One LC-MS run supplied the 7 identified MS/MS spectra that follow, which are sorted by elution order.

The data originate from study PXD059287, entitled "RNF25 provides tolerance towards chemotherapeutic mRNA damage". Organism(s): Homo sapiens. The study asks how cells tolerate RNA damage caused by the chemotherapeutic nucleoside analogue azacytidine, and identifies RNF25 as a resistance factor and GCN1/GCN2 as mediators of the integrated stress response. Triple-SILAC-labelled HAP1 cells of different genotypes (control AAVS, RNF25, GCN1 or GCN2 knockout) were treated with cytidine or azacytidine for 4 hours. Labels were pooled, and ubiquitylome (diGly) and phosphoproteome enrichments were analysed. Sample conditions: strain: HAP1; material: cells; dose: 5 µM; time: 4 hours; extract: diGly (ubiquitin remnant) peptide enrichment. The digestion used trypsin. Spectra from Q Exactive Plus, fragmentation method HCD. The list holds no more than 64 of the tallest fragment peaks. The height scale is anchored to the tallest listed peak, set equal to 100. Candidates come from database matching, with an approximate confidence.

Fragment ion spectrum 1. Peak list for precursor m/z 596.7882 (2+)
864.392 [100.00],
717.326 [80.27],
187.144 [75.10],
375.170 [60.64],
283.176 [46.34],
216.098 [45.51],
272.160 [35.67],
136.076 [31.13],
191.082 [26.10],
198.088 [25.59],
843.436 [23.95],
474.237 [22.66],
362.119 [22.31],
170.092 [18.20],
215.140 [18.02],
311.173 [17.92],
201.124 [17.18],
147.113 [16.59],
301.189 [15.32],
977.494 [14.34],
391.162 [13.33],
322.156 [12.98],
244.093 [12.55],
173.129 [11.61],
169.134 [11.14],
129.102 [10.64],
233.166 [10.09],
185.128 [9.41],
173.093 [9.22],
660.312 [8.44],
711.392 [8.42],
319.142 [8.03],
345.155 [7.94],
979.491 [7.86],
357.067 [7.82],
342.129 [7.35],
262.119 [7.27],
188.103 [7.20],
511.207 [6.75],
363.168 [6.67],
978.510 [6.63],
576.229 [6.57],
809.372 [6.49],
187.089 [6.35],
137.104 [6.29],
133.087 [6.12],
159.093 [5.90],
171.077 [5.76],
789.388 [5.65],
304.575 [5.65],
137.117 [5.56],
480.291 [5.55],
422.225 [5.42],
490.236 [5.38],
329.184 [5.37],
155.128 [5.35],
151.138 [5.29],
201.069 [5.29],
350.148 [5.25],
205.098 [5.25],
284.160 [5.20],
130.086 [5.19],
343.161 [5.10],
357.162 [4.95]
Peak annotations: 147.113 = y1 +K, 375.170 = y2 +C[+125.0477], 474.237 = y3 +V, 717.326 = y6 +GGE, 864.392 = y7 +F, 216.098 = b3 +GGT, 329.184 = b4 +L, 129.102 = y1-H2O, 130.086 = y1-NH3, 357.162 = y2-H2O, 198.088 = b3-H2O, 311.173 = b4-H2O, 188.103 = a3, 301.189 = a4, 244.093 = int(GGE), 262.119 = int(FGG), 272.160 = int(GTL), 343.161 = int(GGEV), 391.162 = int(FGGE)
Potential peptides: {"GGTLFGGEVC[+125.0477]K": "90%"}

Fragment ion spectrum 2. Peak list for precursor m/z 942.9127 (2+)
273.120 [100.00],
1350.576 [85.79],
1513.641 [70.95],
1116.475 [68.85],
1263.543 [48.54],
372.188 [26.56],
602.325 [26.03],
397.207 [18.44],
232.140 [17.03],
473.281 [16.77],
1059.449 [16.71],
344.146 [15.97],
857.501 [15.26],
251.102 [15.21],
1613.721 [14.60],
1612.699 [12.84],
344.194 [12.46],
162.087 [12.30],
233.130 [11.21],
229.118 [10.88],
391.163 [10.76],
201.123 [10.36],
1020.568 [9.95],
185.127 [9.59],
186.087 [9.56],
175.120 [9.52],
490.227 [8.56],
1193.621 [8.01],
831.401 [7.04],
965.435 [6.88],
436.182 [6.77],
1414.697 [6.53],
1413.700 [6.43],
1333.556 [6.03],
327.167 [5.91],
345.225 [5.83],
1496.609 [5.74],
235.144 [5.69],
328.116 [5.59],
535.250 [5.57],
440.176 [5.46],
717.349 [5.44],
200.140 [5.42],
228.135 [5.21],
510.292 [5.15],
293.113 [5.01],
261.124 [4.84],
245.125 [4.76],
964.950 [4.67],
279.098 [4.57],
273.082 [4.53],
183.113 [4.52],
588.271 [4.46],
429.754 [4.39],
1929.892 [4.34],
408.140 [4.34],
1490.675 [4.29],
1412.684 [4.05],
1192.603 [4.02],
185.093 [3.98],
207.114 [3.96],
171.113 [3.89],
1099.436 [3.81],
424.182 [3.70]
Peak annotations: 175.120 = y1 +R, 232.140 = y2 +G, 345.225 = y3 +L, 473.281 = y5 +GA, 602.325 = y6 +E, 717.349 = y7 +D, 831.401 = y8 +N, 1059.449 = y9 +C[+125.0477], 1116.475 = y10 +G, 1263.543 = y11 +F, 1350.576 = y12 +S, 1513.641 = y13 +Y, 1612.699 = y14 +V, 273.120 = b3 +SGQ, 372.188 = b4 +V, 535.250 = b5 +Y, 1099.436 = y10-NH3, 1333.556 = y12-NH3, 1496.609 = y13-NH3, 245.125 = a3, 344.194 = a4, 171.113 = int(LG), 185.127 = int(AL), 186.087 = int(GQ), 200.140 = int(QV-CO), 228.135 = int(QV), 251.102 = int(YS)
Potential peptides: {"SGQVYSFGC[+125.0477]NDEGALGR": "90%"}

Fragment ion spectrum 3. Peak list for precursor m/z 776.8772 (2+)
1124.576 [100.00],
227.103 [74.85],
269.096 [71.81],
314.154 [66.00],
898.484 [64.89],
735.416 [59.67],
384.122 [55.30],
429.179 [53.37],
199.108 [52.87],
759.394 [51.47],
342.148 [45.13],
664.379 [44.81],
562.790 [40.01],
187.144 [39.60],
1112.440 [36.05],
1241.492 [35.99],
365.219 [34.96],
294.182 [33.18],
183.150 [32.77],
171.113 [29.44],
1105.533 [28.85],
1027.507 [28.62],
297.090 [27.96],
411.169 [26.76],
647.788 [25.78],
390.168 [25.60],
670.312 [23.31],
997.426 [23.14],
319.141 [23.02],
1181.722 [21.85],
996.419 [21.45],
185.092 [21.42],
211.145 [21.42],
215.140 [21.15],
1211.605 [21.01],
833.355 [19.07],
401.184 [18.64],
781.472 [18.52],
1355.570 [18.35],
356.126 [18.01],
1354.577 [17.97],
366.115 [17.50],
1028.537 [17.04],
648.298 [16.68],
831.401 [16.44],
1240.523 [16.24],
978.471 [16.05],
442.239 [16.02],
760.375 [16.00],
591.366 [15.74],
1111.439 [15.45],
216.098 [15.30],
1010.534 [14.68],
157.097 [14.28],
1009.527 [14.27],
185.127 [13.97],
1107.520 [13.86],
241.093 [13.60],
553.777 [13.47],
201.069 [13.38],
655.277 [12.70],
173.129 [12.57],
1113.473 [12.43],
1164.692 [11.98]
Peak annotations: 294.182 = y2 +FK, 365.219 = y3 +A, 664.379 = y5 +GK[+114.0429], 735.416 = y6 +A, 898.484 = y7 +Y, 1124.576 = y9 +PE, 562.790 = y9^2, 1211.605 = y10 +S, 342.148 = b2 +C[+125.0477]L, 429.179 = b3 +S, 655.277 = b5 +PE, 411.169 = b3-H2O, 201.069 = a1, 314.154 = a2, 401.184 = a3, 390.168 = int(PEY), 442.239 = int(AGK[+114.0429]A)
Potential peptides: {"C[+125.0477]LSPEYAGK[+114.0429]AFK": "90%"}

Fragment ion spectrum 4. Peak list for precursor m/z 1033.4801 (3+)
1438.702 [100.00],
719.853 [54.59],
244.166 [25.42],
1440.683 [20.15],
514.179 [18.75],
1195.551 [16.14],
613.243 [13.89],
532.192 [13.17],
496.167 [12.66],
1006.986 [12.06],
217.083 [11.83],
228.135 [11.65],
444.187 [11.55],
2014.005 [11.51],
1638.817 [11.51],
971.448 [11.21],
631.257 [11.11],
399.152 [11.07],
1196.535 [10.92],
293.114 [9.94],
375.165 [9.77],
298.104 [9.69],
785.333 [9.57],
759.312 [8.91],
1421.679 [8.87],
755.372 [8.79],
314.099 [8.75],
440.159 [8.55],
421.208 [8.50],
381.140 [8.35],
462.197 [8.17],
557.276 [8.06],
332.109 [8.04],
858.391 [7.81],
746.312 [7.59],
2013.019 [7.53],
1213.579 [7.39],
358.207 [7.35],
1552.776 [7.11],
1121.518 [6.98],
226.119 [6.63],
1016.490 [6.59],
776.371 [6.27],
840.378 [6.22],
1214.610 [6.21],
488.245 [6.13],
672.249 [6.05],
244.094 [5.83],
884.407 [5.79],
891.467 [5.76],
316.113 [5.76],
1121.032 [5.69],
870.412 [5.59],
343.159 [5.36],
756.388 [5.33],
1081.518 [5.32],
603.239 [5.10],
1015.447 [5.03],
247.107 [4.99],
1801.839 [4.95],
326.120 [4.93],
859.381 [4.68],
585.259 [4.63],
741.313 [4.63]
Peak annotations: 244.166 = y2 +PK, 358.207 = y3 +N, 755.372 = y6 +SYF, 870.412 = y7 +D, 971.448 = y8 +T, 1213.579 = y9 +K[+114.0429], 1438.702 = y11 +PQ, 719.853 = y11^2, 1638.817 = y13 +SI, 1006.986 = y16^2 +PNY, 1121.032 = y17^2 +C[+125.0477], 316.113 = b3 +EAD, 532.192 = b5 +TD, 631.257 = b6 +V, 759.312 = b7 +Q, 858.391 = b8 +V, 488.245 = y4-NH3, 1195.551 = y9-H2O, 1196.535 = y9-NH3, 1421.679 = y11-NH3, 1440.683 = y23-H2O^2, 298.104 = b3-H2O, 399.152 = b4-H2O, 514.179 = b5-H2O, 613.243 = b6-H2O, 741.313 = b7-H2O, 840.378 = b8-H2O, 217.083 = int(DT), 226.119 = int(PQ), 228.135 = int(VQ), 314.099 = int(DTD-H2O), 326.120 = int(C[+125.0477]P), 332.109 = int(DTD), 343.159 = int(DVQ), 375.165 = int(PNY), 440.159 = int(C[+125.0477]PN), 462.197 = int(PNYS)
Potential peptides: {"EADTDVQVC[+125.0477]PNYSIPQK[+114.0429]TDSYFNPK": "90%"}

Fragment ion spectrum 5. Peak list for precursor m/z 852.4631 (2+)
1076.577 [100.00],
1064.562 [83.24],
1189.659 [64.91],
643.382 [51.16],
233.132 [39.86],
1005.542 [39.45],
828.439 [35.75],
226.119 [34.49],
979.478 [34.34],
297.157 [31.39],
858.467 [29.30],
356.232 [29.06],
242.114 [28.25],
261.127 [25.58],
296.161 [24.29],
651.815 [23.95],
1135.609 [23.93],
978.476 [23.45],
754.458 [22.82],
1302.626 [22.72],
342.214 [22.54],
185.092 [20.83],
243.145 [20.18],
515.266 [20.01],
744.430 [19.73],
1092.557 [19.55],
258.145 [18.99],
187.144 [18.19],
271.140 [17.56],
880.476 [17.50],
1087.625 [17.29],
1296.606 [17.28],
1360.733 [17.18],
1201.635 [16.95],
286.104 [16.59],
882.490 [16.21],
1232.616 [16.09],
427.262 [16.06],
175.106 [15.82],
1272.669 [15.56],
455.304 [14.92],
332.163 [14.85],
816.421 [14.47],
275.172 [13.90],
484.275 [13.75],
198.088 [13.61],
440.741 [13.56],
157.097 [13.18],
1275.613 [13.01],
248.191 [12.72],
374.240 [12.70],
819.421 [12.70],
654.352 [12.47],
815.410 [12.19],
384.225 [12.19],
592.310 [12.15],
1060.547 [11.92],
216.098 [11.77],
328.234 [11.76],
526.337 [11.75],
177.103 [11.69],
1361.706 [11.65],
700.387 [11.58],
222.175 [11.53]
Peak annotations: 275.172 = y2 +QK, 374.240 = y3 +V, 643.382 = y6 +PTA, 744.430 = y7 +T, 858.467 = y8 +N, 1005.542 = y9 +F, 1076.577 = y10 +A, 1189.659 = y11 +I, 515.266 = b3 +(ac)-MVK(gg), 258.145 = y2-NH3, 356.232 = y3-H2O, 828.439 = b6-H2O, 526.337 = int(VK(gg)IA)
Potential peptides: {"(ac)-MVK(gg)IAFNTPTAVQK": "99%"}
Share of listed intensity explained: 31%

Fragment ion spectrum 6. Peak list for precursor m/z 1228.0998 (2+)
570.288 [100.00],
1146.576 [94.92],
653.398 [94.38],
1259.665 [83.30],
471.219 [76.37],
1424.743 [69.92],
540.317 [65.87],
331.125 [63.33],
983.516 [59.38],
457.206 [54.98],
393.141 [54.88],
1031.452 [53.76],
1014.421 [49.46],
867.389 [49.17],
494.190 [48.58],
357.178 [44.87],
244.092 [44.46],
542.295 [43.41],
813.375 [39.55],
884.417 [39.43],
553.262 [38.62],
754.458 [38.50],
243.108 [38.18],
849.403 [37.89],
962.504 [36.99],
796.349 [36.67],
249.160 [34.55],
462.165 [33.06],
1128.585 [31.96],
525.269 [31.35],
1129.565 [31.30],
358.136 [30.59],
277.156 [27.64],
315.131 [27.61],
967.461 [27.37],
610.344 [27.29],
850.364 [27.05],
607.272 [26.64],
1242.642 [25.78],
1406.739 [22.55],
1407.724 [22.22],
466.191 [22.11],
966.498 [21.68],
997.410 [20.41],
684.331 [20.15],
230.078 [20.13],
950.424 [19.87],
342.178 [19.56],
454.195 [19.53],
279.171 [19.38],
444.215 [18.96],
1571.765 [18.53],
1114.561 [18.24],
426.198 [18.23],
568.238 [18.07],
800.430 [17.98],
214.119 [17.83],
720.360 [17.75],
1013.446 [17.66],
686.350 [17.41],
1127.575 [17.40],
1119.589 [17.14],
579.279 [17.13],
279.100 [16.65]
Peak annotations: 279.171 = y2 +IF, 1127.575 = y8, 1424.743 = y11 +PSL, 1571.765 = y12 +M(ox), 357.178 = b3 +LDQ, 471.219 = b4 +N, 570.288 = b5 +V, 684.331 = b6 +N, 813.375 = b7 +E, 884.417 = b8 +A, 1031.452 = b9 +M(ox), 1406.739 = y11-H2O, 1407.724 = y11-NH3, 454.195 = b4-NH3, 553.262 = b5-NH3, 796.349 = b7-NH3, 867.389 = b8-NH3, 1013.446 = b9-H2O, 1014.421 = b9-NH3, 542.295 = a5, 315.131 = int(NEA), 331.125 = int(TND), 342.178 = int(QNV), 358.136 = int(DQN), 393.141 = int(NDY), 457.206 = int(DQNV), 462.165 = int(NEAM(ox)), 494.190 = int(TNDY), 540.317 = int(PSLK(gg)), 653.398 = int(PSLK(gg)I)
Potential peptides: {"LDQNVNEAM(ox)PSLK(gg)ITNDYIF": "90%"}
Share of listed intensity explained: 56%

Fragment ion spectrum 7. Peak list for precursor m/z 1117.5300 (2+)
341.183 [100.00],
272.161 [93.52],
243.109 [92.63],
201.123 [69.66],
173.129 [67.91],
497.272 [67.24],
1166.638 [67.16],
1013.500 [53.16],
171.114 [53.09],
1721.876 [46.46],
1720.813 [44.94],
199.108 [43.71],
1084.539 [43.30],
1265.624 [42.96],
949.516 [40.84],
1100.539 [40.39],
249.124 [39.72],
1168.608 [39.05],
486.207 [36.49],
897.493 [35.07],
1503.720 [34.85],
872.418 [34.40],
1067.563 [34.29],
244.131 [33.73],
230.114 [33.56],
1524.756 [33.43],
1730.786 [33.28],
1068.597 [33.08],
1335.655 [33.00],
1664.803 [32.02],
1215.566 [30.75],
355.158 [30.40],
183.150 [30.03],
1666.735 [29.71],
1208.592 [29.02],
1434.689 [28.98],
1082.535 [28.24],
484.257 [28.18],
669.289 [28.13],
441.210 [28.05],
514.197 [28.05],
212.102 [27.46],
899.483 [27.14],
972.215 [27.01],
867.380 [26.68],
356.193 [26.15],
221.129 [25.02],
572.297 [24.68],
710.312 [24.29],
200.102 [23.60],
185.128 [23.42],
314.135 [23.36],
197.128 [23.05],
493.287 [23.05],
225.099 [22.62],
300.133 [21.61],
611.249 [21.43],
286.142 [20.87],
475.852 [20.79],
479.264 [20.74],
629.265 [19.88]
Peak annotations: 243.109 = y2 +HS, 356.193 = y3 +I, 484.257 = y4 +Q, 897.493 = y8, 1524.756 = y13, 199.108 = b2 +TP, 286.142 = b3 +S, 514.197 = b4 +C[+125.0477], 611.249 = b5 +P, 710.312 = b6 +V, 225.099 = y2-H2O, 171.114 = a2
Potential peptides: {"TPSC[+125.0477]PVC[+125.0477]QTAVTQAIQIHS": "90%"}